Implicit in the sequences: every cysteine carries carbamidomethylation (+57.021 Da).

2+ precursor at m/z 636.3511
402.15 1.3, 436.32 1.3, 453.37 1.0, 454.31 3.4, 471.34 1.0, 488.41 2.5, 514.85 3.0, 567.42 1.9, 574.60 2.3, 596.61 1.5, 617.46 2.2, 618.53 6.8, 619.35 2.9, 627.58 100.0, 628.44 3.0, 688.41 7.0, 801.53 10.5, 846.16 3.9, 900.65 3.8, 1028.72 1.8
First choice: QDKVIAEAIER
Est. probability: 99%
Modified residues: none | Molecular formula: C54H94N16O19 | Calculated mass: 1270.6881 Da | Error: -0.4 ppm | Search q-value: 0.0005 | Neutral mass: 1270.688 Da | Residues whose order the peaks leave open: Q1-D2, A8-R11
Assignments:
488.41  y4
617.46  y5
688.41  y6
801.53  y7
900.65  y8
514.85  y9^2
453.37  b4-H2O
454.31  b4-NH3
567.42  b5-NH3
627.58  prec-H2O^2

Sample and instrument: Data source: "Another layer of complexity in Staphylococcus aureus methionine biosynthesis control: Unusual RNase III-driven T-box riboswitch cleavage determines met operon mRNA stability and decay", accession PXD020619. Taxon: Staphylococcus aureus subsp. aureus str. Newman. Conditions of this sample: strain: Newman; material: cells; medium: chemically defined medium without methionine; treatment: methionine addition after methionine deprivation; dose: 10 mM methionine. Digestion of the proteins employed trypsin. Low-resolution MS/MS; allow 0.5 m/z on fragment masses.